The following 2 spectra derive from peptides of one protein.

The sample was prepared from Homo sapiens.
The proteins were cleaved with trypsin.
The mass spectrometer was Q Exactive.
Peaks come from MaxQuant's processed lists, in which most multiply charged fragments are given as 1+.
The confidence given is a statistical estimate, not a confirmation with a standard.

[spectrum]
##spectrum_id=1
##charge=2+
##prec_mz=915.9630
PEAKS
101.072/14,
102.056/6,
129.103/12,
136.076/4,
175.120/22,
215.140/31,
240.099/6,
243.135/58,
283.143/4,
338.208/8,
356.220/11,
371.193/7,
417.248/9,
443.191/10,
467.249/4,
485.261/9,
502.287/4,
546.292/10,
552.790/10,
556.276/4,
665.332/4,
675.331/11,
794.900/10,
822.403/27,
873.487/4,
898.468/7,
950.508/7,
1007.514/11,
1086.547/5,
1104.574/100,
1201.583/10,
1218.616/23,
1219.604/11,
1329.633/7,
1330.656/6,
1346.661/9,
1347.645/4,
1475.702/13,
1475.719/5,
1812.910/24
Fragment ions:
y1: 175.120
y3: 417.248
y4: 546.292
y5: 675.331
y6: 822.403
y7: 950.508
y8: 1007.514
y9: 1104.574
y9++: 552.790
y10: 1218.616
y11: 1346.661
y12: 1475.719
y13++: 794.900
b2: 243.135
b3: 356.220
b4: 485.261
y10-NH3: 1201.583
y11-NH3: 1329.633
y11-NH3++: 665.332
b3-H2O: 338.208
b4-H2O: 467.249
a1: 102.056
a2: 215.140
LEQ internal: 371.193
imm. Q: 101.072
Interpretation: ELLEQNPGKFEELER
Confidence: 99%

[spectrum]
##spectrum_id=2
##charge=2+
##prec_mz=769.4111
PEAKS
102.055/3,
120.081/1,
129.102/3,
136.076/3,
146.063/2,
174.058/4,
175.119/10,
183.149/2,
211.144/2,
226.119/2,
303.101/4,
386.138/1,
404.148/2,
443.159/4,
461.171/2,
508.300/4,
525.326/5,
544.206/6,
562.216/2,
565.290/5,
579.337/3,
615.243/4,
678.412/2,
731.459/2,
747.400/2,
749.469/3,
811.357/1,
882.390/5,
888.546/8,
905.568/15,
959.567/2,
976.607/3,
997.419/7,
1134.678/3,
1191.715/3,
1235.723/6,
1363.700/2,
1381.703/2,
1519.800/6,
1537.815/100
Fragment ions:
y1: 175.119
y4: 525.326
y8: 905.568
y9: 976.607
y11: 1134.678
y12: 1235.723
b1: 174.058
b2: 303.101
b3: 404.148
b4: 461.171
b5: 562.216
b13: 1363.700
y4-NH3: 508.300
y5-NH3: 579.337
y6-NH3: 678.412
y8-NH3: 888.546
b3-H2O: 386.138
b4-H2O: 443.159
b5-H2O: 544.206
b6-H2O: 615.243
a1: 146.063
precursor: 1537.815
imm. E: 102.055
Interpretation: (+42.01)-METGTAPLVAPPRR
Confidence: 99%

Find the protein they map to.
TBC1 domain family member 10B (TBC1D10B, Q4KMP7).

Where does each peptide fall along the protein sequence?
METGTAPLVAPPRR (1-14), ELLEQNPGKFEELER (378-392).

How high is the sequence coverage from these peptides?
Coverage: 29 of 808 residues, 4%.